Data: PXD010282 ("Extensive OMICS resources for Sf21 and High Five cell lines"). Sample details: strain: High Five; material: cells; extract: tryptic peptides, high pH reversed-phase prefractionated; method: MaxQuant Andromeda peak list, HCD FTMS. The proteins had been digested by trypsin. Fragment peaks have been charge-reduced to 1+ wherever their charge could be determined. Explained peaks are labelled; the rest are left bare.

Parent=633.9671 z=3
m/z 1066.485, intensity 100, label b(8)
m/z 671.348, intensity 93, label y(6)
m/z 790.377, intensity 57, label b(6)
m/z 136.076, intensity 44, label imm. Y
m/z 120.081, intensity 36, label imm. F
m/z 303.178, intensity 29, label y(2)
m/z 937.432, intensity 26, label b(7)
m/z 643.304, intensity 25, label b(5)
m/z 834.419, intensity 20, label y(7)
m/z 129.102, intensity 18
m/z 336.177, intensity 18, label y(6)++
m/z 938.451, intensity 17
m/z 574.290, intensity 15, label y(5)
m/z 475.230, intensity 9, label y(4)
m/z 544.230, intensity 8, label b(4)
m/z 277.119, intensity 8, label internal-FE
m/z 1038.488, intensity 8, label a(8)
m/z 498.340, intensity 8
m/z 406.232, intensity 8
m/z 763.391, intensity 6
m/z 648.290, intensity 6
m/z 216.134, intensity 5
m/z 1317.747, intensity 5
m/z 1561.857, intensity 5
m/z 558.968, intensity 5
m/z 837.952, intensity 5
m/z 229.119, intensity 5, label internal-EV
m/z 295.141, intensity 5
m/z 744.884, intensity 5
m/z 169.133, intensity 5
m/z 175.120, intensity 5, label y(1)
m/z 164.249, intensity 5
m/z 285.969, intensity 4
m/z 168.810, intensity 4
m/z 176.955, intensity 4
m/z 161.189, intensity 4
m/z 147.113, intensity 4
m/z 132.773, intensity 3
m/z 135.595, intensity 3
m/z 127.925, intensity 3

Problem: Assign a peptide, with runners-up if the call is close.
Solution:
- REEEVFFEYPVGDQR (confidence 99%)

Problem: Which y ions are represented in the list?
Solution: y1, y2, y4, y5, y6 and y7.

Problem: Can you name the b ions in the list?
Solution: b4, b5, b6, b7 and b8.

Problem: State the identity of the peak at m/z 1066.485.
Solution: m/z 1066.485 corresponds to b(8), i.e. the first 8 residues (REEEVFFE), charge 1+.